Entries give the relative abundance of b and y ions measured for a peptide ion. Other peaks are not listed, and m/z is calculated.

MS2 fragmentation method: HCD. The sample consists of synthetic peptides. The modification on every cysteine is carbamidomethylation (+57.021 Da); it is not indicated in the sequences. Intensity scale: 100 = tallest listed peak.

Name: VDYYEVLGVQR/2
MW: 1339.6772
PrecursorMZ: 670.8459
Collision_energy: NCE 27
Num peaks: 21
175.119 8 y1
215.103 22 b2
303.178 15 y2
378.166 39 b3
400.735 1 y7++
402.246 10 y3
459.267 100 y4
482.267 2 y8++
541.229 6 b4
563.798 5 y9++
572.352 75 y5
670.272 23 b5
671.420 65 y6
769.340 10 b6
800.462 82 y7
882.424 3 b7
939.446 2 b8
963.526 53 y8
1038.514 1 b9
1126.589 21 y9
1241.616 12 y10

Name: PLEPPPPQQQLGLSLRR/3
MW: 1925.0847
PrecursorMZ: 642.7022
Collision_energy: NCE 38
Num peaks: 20
175.119 52 y1
211.144 85 b2
340.187 34 b3
437.239 7 b4
531.336 2 y4
534.292 2 b5
535.825 3 y9++
599.854 9 y10++
631.345 3 b6
648.381 47 y11++
696.907 100 y12++
701.442 4 y6
745.434 85 y13++
793.960 86 y14++
814.526 2 y7
858.481 8 y15++
915.023 6 y16++
1295.754 6 y11
1392.807 9 y12
1489.860 2 y13

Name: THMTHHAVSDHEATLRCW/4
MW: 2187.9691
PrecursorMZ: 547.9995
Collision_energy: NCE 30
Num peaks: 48
205.097 12 y1
239.114 96 b2
304.634 3 b5++
365.128 9 y2
368.184 4 y5++
370.154 23 b3
373.164 47 b6++
373.166 47 b10+++
403.703 2 y6++
408.682 32 b7++
418.853 65 b11+++
458.216 9 b8++
461.867 94 b12+++
468.224 5 y7++
471.202 12 b4
482.226 3 y12+++
485.546 47 b13+++
501.732 22 b9++
519.228 14 b14+++
521.229 24 y3
527.912 78 y13+++
536.753 32 y8++
559.246 79 b10++
573.599 20 y14+++
594.267 6 y9++
607.281 20 y15+++
608.261 34 b5
608.957 3 b16+++
627.775 31 b11++
634.313 29 y4
637.783 18 y10++
650.961 99 y16+++
662.300 4 b17+++
687.317 35 y11++
692.297 6 b12++
696.648 8 y17+++
722.836 62 y12++
727.815 2 b13++
735.361 75 y5
745.320 2 b6
791.365 21 y13++
806.398 100 y6
859.894 3 y14++
910.418 2 y15++
915.425 2 b8
935.440 32 y7
1117.484 8 b10
1274.558 2 y10

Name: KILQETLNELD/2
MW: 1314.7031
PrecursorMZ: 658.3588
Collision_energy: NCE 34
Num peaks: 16
134.045 36 y1
242.186 12 b2
247.129 80 y2
355.270 28 b3
357.213 4 b6++
376.171 3 y3
470.777 5 b8++
483.329 16 b4
490.214 3 y4
535.298 53 b9++
612.372 23 b5
704.346 2 y6
713.419 39 b6
826.503 55 b7
940.546 58 b8
1069.589 100 b9

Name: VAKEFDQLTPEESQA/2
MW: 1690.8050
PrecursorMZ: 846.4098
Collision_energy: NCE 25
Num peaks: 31
171.113 1 b2
218.114 12 y2
299.208 2 b3
305.146 13 y3
428.250 3 b4
434.188 5 y4
516.772 1 b9++
563.231 1 y5
565.298 1 b10++
575.319 5 b5
629.819 1 b11++
660.284 100 y6
690.346 7 b6
694.341 4 b12++
737.857 3 b13++
761.331 22 y7
796.876 1 y14++
801.886 4 b14++
818.404 5 b7
874.415 2 y8
931.488 17 b8
1002.474 1 y9
1032.536 51 b9
1117.501 1 y10
1129.589 1 b10
1258.631 5 b11
1264.569 1 y11
1387.674 8 b12
1393.612 1 y12
1474.706 5 b13
1521.707 1 y13

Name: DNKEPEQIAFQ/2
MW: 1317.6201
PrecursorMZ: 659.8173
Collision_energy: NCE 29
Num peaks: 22
147.076 100 y1
230.077 4 b2
294.145 89 y2
358.172 8 b3
365.182 15 y3
421.188 9 b7++
477.730 14 b8++
478.266 5 y4
487.215 30 b4
513.249 13 b9++
584.267 2 b5
586.783 3 b10++
606.325 2 y5
713.310 5 b6
735.367 1 y6
832.420 13 y7
841.369 21 b7
954.453 16 b8
961.463 3 y8
1025.490 28 b9
1089.557 3 y9
1172.558 11 b10

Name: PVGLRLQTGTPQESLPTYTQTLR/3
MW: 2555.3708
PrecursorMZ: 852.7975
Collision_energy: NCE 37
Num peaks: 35
175.119 9 y1
197.128 5 b2
254.150 3 b3
288.203 3 y2
367.234 1 b4
382.742 1 b7++
389.251 3 y3
433.266 1 b8++
461.777 1 b9++
490.264 5 y8++
512.301 3 b10++
517.309 3 y4
523.335 4 b5
560.827 2 b11++
618.357 9 y5
624.857 2 b12++
636.419 2 b6
732.894 1 b14++
764.478 5 b7
781.420 12 y6
865.525 2 b8
882.468 12 y7
922.547 7 b9
979.521 100 y8
1023.595 31 b10
1092.605 6 y9
1179.637 11 y10
1180.632 8 y21++
1248.706 2 b12
1308.679 7 y11
1377.749 2 b13
1436.738 2 y12
1464.781 1 b14
1533.791 3 y13
1577.865 1 b15

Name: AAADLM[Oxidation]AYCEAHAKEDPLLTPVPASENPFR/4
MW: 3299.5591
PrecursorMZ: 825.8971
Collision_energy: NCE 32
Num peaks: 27
143.081 16 b2
175.119 7 y1
214.119 6 b3
329.146 10 b4
419.240 5 y3
442.230 6 b5
459.227 53 y8++
533.283 8 y4
557.288 4 y10++
589.265 4 b6
607.812 3 y11++
660.302 4 b7
662.326 4 y5
749.358 23 y6
820.395 18 y7
823.365 6 b8
826.741 3 y22+++
880.421 2 b25+++
917.448 100 y8
923.435 2 b26+++
1016.516 5 y9
1043.982 3 b19++
1053.502 2 y28+++
1059.553 3 y19++
1094.506 3 b20++
1113.569 32 y10
1214.616 6 y11

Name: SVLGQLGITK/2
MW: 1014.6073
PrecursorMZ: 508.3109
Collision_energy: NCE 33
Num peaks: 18
147.113 7 y1
187.108 98 b2
248.160 22 y2
300.192 6 b3
330.208 3 y6++
357.213 1 b4
358.719 1 y7++
361.245 8 y3
415.261 11 y8++
418.266 31 y4
464.795 1 y9++
485.272 1 b5
531.350 26 y5
598.356 1 b6
659.409 12 y6
716.430 91 y7
829.514 100 y8
928.583 1 y9

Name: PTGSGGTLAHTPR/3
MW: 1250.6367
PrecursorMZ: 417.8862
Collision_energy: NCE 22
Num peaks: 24
175.119 2 y1
199.108 21 b2
255.643 15 y4++
272.172 7 y2
291.161 7 y5++
343.161 2 b4
347.703 3 y6++
373.219 14 y3
398.227 2 y7++
426.738 2 y8++
440.220 5 b10++
455.249 9 y9++
490.743 3 b11++
498.765 12 y10++
510.278 20 y4
527.275 98 y11++
558.252 6 b7
577.799 100 y12++
581.315 15 y5
671.336 4 b8
694.399 3 y6
742.373 3 b9
795.447 1 y7
909.490 1 y9

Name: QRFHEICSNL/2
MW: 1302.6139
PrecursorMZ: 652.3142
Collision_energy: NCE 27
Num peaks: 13
246.145 13 y2
285.167 15 b2
333.177 14 y3
349.672 20 b5++
406.214 37 b6++
486.229 55 b7++
493.208 39 y4
529.745 36 b8++
569.294 49 b4
586.767 54 b9++
698.337 60 b5
811.421 100 b6
971.452 16 b7

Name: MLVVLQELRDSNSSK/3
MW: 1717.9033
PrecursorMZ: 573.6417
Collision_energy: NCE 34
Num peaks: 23
147.113 18 y1
234.145 18 y2
245.132 73 b2
321.177 10 y3
344.200 16 b3
435.220 3 y4
443.269 1 b4
453.736 5 y8++
518.257 5 y9++
522.252 15 y5
582.286 26 y10++
637.279 5 y6
638.828 84 y11++
688.362 92 y12++
737.897 100 y13++
743.390 1 b13++
793.380 6 y7
794.439 22 y14++
906.464 10 y8
1035.506 15 y9
1163.565 17 y10
1276.649 18 y11
1375.718 3 y12

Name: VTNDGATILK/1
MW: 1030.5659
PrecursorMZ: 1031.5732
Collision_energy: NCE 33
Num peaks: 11
147.113 19 y1
260.197 51 y2
373.281 29 y3
430.193 29 b4
474.329 87 y4
545.366 21 y5
558.252 23 b6
602.387 100 y6
659.299 41 b7
772.384 18 b8
831.457 30 y8

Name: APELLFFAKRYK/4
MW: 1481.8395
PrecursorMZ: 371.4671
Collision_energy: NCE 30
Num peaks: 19
147.113 27 y1
169.097 19 b2
271.497 7 y6+++
297.690 6 y4++
298.140 51 b3
333.208 44 y5++
406.742 100 y6++
411.224 27 b4
466.277 17 y3
471.275 10 y11+++
480.277 55 y7++
524.308 5 b5
536.819 22 y8++
593.361 6 y9++
594.372 38 y4
657.882 7 y10++
665.409 68 y5
812.478 24 y6
959.546 11 y7